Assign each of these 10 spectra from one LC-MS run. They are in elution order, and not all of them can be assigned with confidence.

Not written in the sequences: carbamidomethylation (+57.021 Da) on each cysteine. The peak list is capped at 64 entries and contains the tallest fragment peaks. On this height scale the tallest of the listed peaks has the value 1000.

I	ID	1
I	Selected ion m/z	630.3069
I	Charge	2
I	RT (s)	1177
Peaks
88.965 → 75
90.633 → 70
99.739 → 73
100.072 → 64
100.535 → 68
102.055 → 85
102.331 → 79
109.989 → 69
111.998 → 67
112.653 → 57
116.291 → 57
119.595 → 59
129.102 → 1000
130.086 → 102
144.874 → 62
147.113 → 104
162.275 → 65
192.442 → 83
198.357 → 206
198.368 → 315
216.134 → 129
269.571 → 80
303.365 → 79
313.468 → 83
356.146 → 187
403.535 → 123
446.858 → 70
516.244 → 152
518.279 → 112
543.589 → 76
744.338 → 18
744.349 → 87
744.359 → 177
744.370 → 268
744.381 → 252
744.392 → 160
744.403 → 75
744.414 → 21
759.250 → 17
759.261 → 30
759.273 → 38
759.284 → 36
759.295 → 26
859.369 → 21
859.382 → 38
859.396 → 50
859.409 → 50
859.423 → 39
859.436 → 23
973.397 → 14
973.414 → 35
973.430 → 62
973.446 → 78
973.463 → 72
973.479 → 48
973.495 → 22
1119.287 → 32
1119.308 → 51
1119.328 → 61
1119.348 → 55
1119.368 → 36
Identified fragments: immonium E at 102.055 | y1-H2O+ at 129.102 | y1-NH3+ at 130.086 | y1+ at 147.113 | b5+ at 516.244 | y4+ at 518.279 | y6+ at 744.381 | y7+ at 859.409 | y8+ at 973.446
Suggested sequence: ASKNDPEELEK
Probability: 0.90

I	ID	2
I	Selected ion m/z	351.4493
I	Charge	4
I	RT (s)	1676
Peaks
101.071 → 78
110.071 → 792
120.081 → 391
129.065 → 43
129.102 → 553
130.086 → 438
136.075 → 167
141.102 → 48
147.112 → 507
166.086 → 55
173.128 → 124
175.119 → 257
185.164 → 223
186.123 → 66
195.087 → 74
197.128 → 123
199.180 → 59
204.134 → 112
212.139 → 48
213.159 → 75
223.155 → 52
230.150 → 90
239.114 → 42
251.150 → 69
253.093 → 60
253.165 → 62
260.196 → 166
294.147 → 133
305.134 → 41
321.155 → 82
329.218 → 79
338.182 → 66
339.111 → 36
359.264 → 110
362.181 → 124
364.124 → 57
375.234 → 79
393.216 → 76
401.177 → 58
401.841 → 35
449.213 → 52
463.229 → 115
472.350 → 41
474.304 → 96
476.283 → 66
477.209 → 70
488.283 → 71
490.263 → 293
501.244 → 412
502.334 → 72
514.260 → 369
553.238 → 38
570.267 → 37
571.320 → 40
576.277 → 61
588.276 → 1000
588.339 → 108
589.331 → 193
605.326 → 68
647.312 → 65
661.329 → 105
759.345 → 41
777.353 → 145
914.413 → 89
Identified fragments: a1+ at 101.071 | immonium H at 110.071 | y1-H2O+ at 129.102 | y1-NH3+ at 130.086 | y1+ at 147.112 | y2+ at 260.196 | y3+ at 359.264 | b3-NH3+ at 362.181 | b4-NH3+ at 463.229 | y4+ at 472.350 | b9-NH3++ at 514.260 | b6-H2O+ at 661.329 | b7-NH3+ at 777.353 | b8-NH3+ at 914.413
Suggested sequence: QIHTAQDHIVIK
Probability: 0.90

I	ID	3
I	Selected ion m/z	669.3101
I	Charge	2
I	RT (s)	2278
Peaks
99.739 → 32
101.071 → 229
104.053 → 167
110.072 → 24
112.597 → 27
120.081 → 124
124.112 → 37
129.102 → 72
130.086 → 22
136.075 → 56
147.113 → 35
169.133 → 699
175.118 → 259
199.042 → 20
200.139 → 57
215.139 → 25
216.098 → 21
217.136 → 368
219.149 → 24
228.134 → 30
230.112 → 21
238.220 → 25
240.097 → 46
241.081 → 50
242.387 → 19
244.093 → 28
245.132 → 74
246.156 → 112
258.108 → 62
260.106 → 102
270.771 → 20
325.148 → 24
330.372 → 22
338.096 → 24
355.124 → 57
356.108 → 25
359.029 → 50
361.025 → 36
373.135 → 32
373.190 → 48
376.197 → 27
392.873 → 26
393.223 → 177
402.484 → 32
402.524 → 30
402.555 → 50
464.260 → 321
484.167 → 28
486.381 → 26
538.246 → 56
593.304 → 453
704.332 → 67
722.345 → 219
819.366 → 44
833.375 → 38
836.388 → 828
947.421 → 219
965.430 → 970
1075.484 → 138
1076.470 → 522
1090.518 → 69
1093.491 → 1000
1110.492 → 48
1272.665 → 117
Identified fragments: immonium Q at 101.071 | immonium M at 104.053 | immonium F at 120.081 | y1+ at 175.118 | int(EN-CO) at 216.098 | a2+ at 217.136 | int(QE-CO) at 230.112 | int(QE-H2O) at 240.097 | int(EN) at 244.093 | b2+ at 245.132 | y2+ at 246.156 | int(QE) at 258.108 | int(MQ) at 260.106 | int(ENE-H2O) at 355.124 | int(ENE) at 373.135 | b3+ at 373.190 | y3-NH3+ at 376.197 | y3+ at 393.223 | y4+ at 464.260 | y9-H2O++ at 538.246 | y5+ at 593.304 | y6-H2O+ at 704.332 | y6+ at 722.345 | y7-NH3+ at 819.366 | y7+ at 836.388 | y8-H2O+ at 947.421 | y8+ at 965.430 | y9-H2O+ at 1075.484 | y9-NH3+ at 1076.470 | y9+ at 1093.491
Suggested sequence: LMQENEEAFAR
Probability: 0.99

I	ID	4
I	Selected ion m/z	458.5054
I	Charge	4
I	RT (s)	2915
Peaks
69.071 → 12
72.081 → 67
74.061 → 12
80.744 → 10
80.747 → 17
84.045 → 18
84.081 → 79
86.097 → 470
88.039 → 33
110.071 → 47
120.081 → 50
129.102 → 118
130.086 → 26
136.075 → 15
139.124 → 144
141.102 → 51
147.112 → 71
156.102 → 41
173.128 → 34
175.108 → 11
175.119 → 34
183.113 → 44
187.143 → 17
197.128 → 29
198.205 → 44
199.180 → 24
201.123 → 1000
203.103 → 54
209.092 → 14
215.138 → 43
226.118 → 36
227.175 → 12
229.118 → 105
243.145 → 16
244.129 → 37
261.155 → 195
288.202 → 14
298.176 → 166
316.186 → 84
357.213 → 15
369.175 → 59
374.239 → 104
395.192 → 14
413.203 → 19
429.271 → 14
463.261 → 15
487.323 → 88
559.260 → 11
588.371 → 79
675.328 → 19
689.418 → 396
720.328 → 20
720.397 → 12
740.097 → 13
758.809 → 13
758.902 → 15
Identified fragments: y1++ at 74.061 | immonium Q-NH3 at 84.045 | immonium K-NH3 at 84.081 | immonium L/I at 86.097 | immonium D at 88.039 | y1-H2O+ at 129.102 | y1-NH3+ at 130.086 | y1+ at 147.112 | a2+ at 173.128 | b2-H2O+ at 183.113 | int(LL-CO) at 199.180 | b2+ at 201.123 | int(LL) at 227.175 | int(DL) at 229.118 | y2-H2O+ at 243.145 | y2-NH3+ at 244.129 | y2+ at 261.155 | y3-NH3+ at 357.213 | y3+ at 374.239 | b9-H2O++ at 463.261 | y4+ at 487.323
Suggested sequence: SISIRGNSKAQSDLLNK
Probability: 0.90

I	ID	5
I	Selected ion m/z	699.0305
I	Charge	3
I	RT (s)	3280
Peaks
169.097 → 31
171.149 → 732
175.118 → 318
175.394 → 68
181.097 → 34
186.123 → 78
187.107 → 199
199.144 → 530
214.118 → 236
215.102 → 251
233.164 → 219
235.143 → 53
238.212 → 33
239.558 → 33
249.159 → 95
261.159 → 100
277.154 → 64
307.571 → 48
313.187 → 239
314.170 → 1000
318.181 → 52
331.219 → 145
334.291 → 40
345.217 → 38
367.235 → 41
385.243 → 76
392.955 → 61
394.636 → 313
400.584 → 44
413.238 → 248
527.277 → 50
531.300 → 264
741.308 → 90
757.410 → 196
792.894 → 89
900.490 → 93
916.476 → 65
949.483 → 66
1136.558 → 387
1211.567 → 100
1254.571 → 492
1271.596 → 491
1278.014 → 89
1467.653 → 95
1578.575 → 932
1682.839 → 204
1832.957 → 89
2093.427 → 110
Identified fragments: a2+ at 171.149 | y1+ at 175.118 | int(VN-CO) at 186.123 | int(VD-CO) at 187.107 | b2+ at 199.144 | int(VN) at 214.118 | int(VD) at 215.102 | int(VVN) at 313.187 | b3+ at 314.170 | y2+ at 331.219 | a4+ at 385.243 | b4+ at 413.238 | y4+ at 531.300 | int(PTYYTD) at 741.308 | y10-NH3+ at 1254.571 | y10+ at 1271.596 | y14+ at 1682.839
Suggested sequence: VVDVVVNVPTYYTDAERR
Probability: 0.90

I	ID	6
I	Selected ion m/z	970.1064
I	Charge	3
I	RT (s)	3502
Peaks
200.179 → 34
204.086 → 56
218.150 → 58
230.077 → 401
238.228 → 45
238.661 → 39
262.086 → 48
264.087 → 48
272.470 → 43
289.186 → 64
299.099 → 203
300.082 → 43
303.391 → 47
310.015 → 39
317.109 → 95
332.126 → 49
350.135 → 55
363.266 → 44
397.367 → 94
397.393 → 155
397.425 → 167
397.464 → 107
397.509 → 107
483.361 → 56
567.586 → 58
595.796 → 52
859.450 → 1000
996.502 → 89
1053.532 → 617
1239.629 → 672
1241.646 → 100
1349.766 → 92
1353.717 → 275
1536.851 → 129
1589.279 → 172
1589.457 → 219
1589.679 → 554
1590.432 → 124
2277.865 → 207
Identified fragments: y2+ at 218.150 | b2+ at 230.077 | int(TC) at 262.086 | y3+ at 289.186 | b3-H2O+ at 299.099 | b3-NH3+ at 300.082 | b3+ at 317.109 | int(DSF-H2O) at 332.126 | int(DSF) at 350.135 | y9+ at 859.450 | y10+ at 996.502 | y11+ at 1053.532 | y13+ at 1239.629
Suggested sequence: NDSFDTCMSEGQALISVGHPSSGEIAAK
Probability: 0.90

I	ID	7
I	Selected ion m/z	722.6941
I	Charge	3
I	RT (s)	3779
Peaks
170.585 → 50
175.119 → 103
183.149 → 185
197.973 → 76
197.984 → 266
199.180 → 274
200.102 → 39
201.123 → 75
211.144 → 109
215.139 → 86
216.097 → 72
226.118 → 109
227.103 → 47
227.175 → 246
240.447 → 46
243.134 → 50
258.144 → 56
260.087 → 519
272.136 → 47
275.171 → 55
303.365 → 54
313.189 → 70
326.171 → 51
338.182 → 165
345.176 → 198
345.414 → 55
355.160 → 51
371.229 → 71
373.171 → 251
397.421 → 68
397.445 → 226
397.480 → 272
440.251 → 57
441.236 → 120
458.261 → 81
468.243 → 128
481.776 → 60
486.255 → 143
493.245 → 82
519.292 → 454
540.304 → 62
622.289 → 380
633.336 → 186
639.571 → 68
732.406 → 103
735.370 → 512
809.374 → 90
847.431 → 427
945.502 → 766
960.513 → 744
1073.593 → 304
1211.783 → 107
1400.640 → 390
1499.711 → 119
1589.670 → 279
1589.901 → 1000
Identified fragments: b2+ at 258.144 | y2+ at 275.171 | int(DPL) at 326.171 | b3+ at 371.229 | a4+ at 458.261 | b4-H2O+ at 468.243 | b4+ at 486.255 | y4+ at 493.245 | int(PLIES) at 540.304 | y5+ at 622.289 | y6+ at 735.370 | y8+ at 945.502
Suggested sequence: EKLDITNEYDPLIESMQK
Probability: 0.90

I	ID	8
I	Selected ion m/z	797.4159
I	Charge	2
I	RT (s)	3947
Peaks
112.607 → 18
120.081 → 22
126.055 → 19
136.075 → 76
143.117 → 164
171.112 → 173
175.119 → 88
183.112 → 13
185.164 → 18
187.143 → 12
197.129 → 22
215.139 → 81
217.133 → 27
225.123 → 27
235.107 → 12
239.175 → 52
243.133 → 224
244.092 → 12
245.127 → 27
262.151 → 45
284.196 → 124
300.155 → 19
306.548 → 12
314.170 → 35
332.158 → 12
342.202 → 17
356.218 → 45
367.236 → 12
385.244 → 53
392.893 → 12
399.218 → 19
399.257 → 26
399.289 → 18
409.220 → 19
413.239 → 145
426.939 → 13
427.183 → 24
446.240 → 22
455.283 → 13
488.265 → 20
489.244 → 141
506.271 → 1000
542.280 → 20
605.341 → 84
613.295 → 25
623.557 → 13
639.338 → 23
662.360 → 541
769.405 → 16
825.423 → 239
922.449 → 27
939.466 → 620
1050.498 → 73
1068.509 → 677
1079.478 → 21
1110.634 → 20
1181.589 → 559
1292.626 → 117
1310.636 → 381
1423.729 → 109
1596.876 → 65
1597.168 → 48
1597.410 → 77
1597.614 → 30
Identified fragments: immonium F at 120.081 | immonium Y at 136.075 | a2+ at 143.117 | b2+ at 171.112 | y1+ at 175.119 | int(VP) at 197.129 | int(IE-CO) at 215.139 | int(IE-H2O) at 225.123 | int(FS) at 235.107 | int(IE) at 243.133 | int(EN) at 244.092 | y2-NH3+ at 245.127 | y2+ at 262.151 | b3+ at 284.196 | int(PFS) at 332.158 | int(VIE) at 342.202 | int(IEL) at 356.218 | a4+ at 385.244 | y3+ at 409.220 | b4+ at 413.239 | int(VIEL) at 455.283 | y4-H2O+ at 488.265 | y4-NH3+ at 489.244 | y4+ at 506.271 | y5+ at 605.341 | y6+ at 662.360 | b7+ at 769.405 | y7+ at 825.423 | y8+ at 939.466 | y9-H2O+ at 1050.498 | y9+ at 1068.509 | y10+ at 1181.589 | y11-H2O+ at 1292.626 | y11+ at 1310.636 | y12+ at 1423.729
Suggested sequence: AVIELENYGVPFSR
Probability: 0.99

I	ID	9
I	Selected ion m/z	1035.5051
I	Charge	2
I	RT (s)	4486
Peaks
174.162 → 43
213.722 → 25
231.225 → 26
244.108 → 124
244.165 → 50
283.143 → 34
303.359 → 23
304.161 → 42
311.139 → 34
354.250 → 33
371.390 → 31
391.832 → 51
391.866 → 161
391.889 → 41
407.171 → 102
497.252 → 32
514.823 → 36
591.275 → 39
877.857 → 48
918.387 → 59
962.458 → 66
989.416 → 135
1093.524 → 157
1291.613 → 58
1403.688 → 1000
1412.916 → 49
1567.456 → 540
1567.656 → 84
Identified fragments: b2+ at 244.108 | int(YF-CO) at 283.143 | y2+ at 304.161 | int(YF) at 311.139 | b3+ at 407.171 | y10+ at 1093.524 | y13+ at 1403.688
Suggested sequence: GWYFIPVNPTGVNSSFER
Probability: 0.90

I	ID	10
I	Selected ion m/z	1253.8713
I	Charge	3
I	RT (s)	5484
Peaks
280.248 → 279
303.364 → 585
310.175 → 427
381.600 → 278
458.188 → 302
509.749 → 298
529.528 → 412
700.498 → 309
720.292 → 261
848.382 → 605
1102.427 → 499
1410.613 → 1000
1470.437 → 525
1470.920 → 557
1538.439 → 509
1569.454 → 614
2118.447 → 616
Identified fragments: y2+ at 310.175 | b5+ at 458.188 | y6+ at 848.382 | y12+ at 1410.613
Suggested sequence: GLGDDLTEEEIDDMIRDTDTDGSGFVDFDEFYK
Probability: 0.60

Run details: The sample material stems from Schistosoma mansoni. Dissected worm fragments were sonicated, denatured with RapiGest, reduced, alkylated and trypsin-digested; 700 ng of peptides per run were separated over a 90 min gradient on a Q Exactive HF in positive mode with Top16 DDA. Protease for the digest: trypsin. Instrument | Q Exactive HF.